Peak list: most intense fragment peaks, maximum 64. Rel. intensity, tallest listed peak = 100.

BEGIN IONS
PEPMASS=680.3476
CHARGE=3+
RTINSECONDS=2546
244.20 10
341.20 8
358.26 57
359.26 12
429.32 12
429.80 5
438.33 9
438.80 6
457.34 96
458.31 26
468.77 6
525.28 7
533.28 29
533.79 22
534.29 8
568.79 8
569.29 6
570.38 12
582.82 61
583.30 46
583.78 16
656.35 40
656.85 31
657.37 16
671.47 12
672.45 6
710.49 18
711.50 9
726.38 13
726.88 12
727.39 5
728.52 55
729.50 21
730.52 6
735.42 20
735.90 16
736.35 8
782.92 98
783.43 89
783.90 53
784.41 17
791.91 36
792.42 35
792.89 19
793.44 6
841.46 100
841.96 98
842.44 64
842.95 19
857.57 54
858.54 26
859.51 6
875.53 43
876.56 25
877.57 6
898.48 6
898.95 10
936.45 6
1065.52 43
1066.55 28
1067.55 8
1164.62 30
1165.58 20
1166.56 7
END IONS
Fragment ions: 244.20 (y2) | 358.26 (y3) | 457.34 (y4) | 570.38 (y5) | 671.47 (y6) | 728.52 (y7) | 875.53 (y8) | 438.33 (y8^2) | 525.28 (b4) | 936.45 (b7) | 468.77 (b7^2) | 1065.52 (b8) | 533.28 (b8^2) | 1164.62 (b9) | 582.82 (b9^2) | 656.35 (b10^2) | 735.42 (b12^2) | 791.91 (b13^2) | 841.46 (b14^2) | 898.48 (b15^2) | 341.20 (y3-NH3) | 710.49 (y7-H2O) | 429.32 (y8-H2O^2) | 726.38 (b12-H2O^2) | 782.92 (b13-H2O^2) | 359.26 (y3+i) | 458.31 (y4+i) | 672.45 (y6+i) | 729.50 (y7+i) | 876.56 (y8+i) | 1066.55 (b8+i) | 1165.58 (b9+i)
Ranking: {"TPYYPWQEVFGTLVNPK": 0.99}
Modified residues: none; Elemental formula: C99H139N21O26; Calculated monoisotopic mass: 2038.0200 Da; Precursor mass error: +0.5 ppm; Explained intensity: 57%; Backbone bonds with an ion: 10 of 16; Protein's organism: Bifidobacterium longum; Neutral mass: 2038.021 Da

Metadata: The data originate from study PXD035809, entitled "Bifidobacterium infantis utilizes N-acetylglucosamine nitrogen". The study's record names Bifidobacterium longum subsp. infantis and Bifidobacterium longum subsp. infantis ATCC 15697 = JCM 1222 = DSM 20088. Enzyme: trypsin. Spectra from Orbitrap Fusion. Fragment m/z values are accurate only to about 0.5.